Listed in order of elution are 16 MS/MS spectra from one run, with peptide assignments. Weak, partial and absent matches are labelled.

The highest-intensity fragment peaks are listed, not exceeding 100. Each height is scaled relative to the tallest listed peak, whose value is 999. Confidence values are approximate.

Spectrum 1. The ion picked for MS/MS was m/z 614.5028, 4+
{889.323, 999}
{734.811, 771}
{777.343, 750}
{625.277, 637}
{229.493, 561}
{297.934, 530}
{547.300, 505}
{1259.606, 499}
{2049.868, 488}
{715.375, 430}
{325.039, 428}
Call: DDNKGDEDVSMDDNKGDEDVSR
Probability: 0.60
Runners-up: something unlisted, 0.40
Fragment annotation: 889.32 (b8) | 777.34 (y7) | 625.28 (y11^2+)

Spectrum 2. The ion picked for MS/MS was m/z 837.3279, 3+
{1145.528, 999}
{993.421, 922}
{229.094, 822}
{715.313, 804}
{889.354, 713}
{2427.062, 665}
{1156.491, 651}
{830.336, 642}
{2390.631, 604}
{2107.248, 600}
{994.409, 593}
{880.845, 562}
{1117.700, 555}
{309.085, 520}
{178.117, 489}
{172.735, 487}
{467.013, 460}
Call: NNNNNYNNDNYYYDHNDSSR
Probability: 0.60
Runners-up: something unlisted, 0.40
Fragment annotation: 993.42 (y8) | 229.09 (b2) | 715.31 (y6) | 830.34 (y7)

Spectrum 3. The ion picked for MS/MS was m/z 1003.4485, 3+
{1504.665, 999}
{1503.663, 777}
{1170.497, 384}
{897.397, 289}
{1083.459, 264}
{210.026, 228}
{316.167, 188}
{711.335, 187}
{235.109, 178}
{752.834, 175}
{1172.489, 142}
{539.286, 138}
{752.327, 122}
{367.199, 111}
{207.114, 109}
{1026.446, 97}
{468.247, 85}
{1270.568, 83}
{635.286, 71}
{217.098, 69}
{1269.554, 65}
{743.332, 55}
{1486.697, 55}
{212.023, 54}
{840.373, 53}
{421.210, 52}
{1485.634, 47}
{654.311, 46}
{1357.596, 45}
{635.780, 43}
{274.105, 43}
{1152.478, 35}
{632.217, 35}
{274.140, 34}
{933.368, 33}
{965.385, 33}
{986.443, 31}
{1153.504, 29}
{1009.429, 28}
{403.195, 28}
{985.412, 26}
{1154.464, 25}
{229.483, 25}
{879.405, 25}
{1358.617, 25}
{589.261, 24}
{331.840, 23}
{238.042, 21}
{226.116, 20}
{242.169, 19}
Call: not identified

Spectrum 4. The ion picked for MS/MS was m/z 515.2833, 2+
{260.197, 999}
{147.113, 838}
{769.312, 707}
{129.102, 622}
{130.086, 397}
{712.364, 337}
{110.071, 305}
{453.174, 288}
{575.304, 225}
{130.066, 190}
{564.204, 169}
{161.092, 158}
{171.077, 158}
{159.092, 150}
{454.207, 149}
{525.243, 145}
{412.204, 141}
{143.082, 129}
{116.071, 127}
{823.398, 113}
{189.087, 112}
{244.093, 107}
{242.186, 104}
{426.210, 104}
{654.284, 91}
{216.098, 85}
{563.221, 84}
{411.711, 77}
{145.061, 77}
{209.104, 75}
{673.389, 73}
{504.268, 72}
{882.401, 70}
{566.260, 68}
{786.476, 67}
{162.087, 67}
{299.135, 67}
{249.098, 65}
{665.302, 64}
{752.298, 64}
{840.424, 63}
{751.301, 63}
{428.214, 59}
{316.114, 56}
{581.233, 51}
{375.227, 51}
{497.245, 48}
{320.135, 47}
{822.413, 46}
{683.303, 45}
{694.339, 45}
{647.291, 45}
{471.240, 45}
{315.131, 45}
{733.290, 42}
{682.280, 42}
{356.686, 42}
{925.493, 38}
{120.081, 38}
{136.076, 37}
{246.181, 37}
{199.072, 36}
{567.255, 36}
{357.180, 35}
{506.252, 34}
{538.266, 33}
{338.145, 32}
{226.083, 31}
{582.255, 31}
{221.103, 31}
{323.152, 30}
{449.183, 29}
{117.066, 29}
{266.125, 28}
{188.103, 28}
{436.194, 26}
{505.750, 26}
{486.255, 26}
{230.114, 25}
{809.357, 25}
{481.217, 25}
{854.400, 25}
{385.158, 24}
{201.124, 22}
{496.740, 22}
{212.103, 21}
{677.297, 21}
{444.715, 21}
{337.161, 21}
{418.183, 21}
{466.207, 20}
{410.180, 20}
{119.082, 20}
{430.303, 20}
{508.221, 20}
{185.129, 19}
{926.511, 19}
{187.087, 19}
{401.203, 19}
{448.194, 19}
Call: NEINEAIVK
Probability: 0.60
Runners-up: something unlisted, 0.40
Fragment annotation: 147.11 (y1) | 129.10 (y1-18) | 130.09 (y1-17) | 244.09 (b2) | 216.10 (a2) | 673.39 (y6) | 786.48 (y7) | 246.18 (y2) | 357.18 (b3) | 226.08 (b2-18) | 582.26 (b5-18) | 430.30 (y4)

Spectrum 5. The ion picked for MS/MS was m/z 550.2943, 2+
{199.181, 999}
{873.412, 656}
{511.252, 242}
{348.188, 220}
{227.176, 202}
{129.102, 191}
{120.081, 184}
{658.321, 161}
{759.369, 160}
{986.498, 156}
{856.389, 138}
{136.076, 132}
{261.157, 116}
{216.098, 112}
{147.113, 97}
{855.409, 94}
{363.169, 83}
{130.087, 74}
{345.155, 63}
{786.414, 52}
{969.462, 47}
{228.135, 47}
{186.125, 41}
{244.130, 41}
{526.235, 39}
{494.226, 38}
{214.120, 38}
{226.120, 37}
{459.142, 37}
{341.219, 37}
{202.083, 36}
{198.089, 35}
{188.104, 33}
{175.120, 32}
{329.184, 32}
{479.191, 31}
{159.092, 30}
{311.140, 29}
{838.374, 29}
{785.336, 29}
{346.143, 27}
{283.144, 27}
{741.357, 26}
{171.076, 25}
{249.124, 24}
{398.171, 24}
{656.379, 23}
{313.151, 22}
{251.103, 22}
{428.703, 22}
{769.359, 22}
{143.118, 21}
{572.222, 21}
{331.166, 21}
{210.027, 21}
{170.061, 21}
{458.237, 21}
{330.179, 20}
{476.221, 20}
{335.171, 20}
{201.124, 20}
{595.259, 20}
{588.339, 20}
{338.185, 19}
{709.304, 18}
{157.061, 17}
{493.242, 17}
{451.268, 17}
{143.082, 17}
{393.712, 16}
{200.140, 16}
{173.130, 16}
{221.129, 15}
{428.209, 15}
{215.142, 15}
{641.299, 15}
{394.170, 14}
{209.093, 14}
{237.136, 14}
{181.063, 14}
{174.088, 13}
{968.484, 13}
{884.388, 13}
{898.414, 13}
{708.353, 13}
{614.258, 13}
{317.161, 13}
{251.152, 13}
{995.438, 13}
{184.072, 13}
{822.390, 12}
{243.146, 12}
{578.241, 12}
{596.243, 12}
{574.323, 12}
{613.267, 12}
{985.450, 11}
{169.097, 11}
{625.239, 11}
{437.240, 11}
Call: none found

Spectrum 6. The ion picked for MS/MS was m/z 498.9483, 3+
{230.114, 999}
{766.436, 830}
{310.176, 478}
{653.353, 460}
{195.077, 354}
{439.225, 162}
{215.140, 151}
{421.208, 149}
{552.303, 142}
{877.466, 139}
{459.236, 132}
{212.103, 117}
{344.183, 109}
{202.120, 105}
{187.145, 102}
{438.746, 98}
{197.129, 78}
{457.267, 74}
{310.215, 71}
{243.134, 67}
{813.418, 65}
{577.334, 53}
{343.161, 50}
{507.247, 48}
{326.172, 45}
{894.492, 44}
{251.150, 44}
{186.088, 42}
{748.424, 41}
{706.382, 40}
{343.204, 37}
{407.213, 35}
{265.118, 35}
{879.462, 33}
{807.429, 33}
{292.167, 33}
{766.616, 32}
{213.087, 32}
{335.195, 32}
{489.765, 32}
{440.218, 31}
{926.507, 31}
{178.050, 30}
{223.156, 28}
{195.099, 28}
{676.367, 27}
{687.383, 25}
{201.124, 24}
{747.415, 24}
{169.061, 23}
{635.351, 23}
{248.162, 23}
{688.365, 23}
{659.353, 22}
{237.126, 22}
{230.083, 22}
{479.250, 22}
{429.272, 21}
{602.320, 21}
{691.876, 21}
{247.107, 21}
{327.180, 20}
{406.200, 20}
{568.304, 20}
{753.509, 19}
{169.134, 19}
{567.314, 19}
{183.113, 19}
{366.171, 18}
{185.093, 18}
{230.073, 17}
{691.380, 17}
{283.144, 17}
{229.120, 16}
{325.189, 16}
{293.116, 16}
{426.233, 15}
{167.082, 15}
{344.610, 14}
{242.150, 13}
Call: INDLIIHQNVSTK
Probability: 0.50
Runners-up: something unlisted, 0.50
Fragment annotation: 439.23 (b4-17) | 552.30 (b5-17) | 813.42 (y7) | 343.16 (b3) | 407.21 (y7^2+) | 335.20 (y3) | 926.51 (y8) | 676.37 (y6) | 248.16 (y2) | 691.88 (y12^2+ isotope) | 691.38 (y12^2+)

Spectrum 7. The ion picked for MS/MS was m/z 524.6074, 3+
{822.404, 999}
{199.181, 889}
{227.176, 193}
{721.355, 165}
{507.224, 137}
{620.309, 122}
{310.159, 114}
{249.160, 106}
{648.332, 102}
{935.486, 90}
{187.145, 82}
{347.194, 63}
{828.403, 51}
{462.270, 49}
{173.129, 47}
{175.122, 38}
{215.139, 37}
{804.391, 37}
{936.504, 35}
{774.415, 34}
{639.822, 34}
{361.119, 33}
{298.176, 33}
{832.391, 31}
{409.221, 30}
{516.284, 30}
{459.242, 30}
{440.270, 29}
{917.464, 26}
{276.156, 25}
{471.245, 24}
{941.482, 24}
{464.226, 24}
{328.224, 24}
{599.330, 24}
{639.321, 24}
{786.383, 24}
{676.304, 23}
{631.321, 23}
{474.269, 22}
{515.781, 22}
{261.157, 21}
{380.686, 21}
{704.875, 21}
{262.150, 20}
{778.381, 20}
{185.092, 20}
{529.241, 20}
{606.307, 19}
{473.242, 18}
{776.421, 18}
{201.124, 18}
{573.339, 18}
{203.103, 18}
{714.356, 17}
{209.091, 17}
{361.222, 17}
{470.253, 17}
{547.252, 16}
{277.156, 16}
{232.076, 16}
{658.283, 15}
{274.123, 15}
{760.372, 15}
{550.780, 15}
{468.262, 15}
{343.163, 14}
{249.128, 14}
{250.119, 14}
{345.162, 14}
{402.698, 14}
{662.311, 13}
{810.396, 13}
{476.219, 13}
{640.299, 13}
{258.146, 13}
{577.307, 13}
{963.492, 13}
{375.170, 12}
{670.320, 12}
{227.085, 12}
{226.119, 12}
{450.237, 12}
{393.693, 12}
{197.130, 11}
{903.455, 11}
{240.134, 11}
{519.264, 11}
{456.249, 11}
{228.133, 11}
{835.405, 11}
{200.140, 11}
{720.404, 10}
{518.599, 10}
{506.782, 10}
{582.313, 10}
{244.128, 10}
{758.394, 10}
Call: none found

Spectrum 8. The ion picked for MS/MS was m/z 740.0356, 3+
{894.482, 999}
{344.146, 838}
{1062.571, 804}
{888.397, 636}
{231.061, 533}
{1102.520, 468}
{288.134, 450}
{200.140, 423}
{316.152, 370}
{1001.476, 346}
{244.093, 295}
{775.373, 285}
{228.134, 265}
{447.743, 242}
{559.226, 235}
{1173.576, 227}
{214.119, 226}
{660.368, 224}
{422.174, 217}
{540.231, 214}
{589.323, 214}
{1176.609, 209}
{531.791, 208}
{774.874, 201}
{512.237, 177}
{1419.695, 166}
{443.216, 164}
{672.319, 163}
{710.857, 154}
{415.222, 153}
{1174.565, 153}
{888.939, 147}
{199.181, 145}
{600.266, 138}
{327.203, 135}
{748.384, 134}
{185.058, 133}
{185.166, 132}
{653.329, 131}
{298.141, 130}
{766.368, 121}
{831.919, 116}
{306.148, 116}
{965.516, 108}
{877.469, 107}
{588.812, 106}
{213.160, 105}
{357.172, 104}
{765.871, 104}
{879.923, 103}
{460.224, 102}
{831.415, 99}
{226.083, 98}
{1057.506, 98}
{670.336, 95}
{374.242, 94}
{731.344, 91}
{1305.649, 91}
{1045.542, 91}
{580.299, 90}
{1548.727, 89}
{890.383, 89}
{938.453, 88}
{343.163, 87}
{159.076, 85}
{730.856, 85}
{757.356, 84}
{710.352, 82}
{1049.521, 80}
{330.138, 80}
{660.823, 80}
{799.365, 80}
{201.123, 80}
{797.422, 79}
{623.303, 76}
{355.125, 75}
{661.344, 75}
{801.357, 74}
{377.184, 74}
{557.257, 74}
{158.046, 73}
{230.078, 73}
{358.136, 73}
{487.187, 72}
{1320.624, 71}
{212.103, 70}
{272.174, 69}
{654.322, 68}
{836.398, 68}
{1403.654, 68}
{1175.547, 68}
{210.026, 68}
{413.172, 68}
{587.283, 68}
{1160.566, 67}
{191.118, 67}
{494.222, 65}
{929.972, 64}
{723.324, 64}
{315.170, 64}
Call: no reliable match

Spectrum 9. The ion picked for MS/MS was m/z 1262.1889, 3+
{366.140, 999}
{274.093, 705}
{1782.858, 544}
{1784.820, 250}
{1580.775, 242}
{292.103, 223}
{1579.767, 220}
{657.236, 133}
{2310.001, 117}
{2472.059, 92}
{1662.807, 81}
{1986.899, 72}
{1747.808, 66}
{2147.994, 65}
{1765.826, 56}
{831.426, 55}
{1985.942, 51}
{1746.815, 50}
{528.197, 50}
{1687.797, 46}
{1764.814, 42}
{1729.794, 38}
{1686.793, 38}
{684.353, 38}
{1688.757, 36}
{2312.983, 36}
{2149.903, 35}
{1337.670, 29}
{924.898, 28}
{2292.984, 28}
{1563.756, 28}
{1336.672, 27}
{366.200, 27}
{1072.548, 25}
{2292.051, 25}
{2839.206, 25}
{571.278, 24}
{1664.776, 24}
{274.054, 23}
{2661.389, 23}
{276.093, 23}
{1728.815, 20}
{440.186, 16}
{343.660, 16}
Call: no reliable match

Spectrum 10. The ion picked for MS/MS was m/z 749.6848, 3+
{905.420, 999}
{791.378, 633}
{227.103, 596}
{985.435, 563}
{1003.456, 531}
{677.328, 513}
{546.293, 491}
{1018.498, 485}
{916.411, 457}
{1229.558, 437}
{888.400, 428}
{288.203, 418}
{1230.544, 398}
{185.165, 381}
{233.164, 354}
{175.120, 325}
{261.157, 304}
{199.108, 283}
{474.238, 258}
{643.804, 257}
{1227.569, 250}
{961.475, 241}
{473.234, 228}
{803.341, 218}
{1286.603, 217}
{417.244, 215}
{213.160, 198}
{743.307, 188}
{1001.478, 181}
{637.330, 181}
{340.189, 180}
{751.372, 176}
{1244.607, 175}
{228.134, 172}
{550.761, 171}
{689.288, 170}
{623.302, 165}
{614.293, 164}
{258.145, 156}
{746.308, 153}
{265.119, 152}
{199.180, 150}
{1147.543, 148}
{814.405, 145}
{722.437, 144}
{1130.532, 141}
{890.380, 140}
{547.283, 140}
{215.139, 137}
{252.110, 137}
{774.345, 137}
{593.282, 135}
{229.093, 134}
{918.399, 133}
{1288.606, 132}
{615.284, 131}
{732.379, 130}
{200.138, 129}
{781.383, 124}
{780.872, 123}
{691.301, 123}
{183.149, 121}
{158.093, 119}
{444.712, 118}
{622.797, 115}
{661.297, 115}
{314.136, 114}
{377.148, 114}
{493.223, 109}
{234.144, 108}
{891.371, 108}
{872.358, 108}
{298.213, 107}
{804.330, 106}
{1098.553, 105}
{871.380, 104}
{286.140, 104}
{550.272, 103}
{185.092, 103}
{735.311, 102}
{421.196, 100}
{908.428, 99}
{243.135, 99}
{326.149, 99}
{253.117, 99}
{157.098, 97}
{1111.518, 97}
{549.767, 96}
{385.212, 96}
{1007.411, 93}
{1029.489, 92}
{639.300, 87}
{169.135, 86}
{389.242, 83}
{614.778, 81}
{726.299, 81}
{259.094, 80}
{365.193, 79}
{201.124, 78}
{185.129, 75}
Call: no confident match

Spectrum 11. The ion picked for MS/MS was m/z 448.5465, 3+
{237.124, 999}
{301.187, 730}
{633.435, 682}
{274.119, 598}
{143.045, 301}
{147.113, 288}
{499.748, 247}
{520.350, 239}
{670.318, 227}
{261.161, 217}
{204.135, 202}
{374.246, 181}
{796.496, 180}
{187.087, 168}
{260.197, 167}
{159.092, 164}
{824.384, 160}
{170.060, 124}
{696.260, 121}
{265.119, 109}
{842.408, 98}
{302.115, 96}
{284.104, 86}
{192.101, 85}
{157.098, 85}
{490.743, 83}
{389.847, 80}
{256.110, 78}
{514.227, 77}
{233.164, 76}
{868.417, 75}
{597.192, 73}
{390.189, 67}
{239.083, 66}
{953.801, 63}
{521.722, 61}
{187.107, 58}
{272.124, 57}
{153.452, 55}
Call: no reliable match

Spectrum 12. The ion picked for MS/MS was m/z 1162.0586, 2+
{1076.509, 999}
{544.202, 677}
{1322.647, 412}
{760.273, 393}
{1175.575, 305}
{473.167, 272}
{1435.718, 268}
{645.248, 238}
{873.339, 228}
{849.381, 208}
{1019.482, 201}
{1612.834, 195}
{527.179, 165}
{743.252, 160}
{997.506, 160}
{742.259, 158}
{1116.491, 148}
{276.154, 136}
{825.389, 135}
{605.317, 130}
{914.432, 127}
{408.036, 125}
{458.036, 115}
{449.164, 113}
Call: not identified

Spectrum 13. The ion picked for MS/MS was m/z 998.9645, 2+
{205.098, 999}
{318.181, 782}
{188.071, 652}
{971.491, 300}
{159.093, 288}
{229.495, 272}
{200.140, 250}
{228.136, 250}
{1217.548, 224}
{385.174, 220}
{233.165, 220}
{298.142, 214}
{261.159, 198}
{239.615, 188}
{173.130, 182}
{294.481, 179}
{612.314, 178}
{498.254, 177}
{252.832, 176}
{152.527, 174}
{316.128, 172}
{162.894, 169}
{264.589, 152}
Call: none found

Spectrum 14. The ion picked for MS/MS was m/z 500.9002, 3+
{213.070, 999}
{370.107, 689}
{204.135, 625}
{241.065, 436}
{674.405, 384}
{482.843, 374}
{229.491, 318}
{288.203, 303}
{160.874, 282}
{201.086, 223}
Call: AEETQAASEPPADGK
Probability: 0.25
Runners-up: something unlisted, 0.75
Fragment annotation: 204.14 (y2) | 201.09 (b2)

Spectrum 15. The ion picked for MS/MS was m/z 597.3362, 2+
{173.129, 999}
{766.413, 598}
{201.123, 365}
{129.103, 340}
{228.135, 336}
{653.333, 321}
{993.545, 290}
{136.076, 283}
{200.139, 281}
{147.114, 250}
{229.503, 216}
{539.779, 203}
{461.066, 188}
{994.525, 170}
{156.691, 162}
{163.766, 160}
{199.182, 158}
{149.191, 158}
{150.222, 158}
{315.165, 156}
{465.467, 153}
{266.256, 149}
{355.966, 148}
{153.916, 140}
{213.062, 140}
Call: SLNIIMDFIK
Probability: 0.90
Fragment annotation: 173.13 (a2) | 766.41 (y6) | 201.12 (b2) | 129.10 (y1-18) | 228.14 (int. LN) | 653.33 (y5) | 993.55 (y8) | 200.14 (int. LN-28) | 147.11 (y1) | 315.17 (b3)

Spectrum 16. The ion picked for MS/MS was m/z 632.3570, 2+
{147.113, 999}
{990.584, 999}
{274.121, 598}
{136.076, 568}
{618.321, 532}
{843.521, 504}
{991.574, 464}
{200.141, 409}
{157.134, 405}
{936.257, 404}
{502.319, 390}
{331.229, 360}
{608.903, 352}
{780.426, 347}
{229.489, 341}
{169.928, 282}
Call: IC[+57.0215]FDLIELLK
Probability: 0.90
Fragment annotation: 147.11 (y1) | 990.58 (y8) | 274.12 (b2) | 843.52 (y7) | 502.32 (y4)

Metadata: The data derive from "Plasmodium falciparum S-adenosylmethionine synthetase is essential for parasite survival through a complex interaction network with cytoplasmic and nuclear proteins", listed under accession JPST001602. Sample details: organism: Plasmodium falciparum; strain: NF54; extract: streptavidin pull-down of biotinylated proteins; method: nanoLC-MS/MS Orbitrap Exploris 480 DDA positive mode. enzyme=trypsin. The technique used to fragment the peptides was HCD.